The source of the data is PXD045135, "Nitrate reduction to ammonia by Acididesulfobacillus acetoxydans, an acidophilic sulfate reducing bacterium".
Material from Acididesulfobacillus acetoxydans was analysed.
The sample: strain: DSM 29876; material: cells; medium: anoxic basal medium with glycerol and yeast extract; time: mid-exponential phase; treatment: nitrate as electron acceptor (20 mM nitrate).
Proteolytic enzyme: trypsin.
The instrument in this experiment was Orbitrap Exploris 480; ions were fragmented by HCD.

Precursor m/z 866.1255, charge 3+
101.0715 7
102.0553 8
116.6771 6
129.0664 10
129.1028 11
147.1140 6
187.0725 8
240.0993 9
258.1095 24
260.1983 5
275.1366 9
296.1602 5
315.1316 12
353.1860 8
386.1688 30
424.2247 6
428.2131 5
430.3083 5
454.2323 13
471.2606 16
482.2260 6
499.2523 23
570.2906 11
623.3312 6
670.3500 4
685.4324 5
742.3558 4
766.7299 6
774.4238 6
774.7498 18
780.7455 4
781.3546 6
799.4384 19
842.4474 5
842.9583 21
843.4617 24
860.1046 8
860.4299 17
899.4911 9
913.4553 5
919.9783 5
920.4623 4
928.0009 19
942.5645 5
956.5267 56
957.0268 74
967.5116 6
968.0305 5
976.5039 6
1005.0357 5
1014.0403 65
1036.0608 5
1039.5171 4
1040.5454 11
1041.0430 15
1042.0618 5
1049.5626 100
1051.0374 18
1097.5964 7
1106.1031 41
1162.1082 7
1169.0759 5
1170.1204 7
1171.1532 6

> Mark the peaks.
- y(1), 147.1140
- y(2), 260.1983
- y(4), 430.3083
- y(7), 685.4324
- y(9), 942.5645
- y(15)(2+), 799.4384
- y(16)(2+), 842.9583
- y(17)(2+), 899.4911
- y(18)(2+), 928.0009
- y(19)(2+), 956.5267
- y(20)(2+), 1014.0403
- y(21)(2+), 1049.5626
- y(22)(2+), 1106.1031
- y(23)(2+), 1170.1204
- y(25)(3+), 842.4474
- b(2), 129.0664
- b(3), 258.1095
- b(4), 386.1688
- b(5), 499.2523
- b(6), 570.2906
- b(24)(2+), 1169.0759
- y(1)-18, 129.1028
- y(10)-17, 1040.5454
- y(20)-18(2+), 1005.0357
- y(21)-17(2+), 1041.0430
- y(22)-17(2+), 1097.5964
- b(3)-18, 240.0993
- b(5)-17, 482.2260
- b(9)-18, 781.3546
- a(2), 101.0715
- a(5), 471.2606
- precursor-18(3+), 860.1046
- precursor-17(3+), 860.4299
- internal GE, 187.0725
- internal GEQ, 315.1316
- internal GEQL, 428.2131
- imm(E), 102.0553
- y(16)(2+)+i, 843.4617
- y(19)(2+)+i, 957.0268

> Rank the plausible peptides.
AGEQLADGGLSPMVGRDEKGPTAVLK (99%)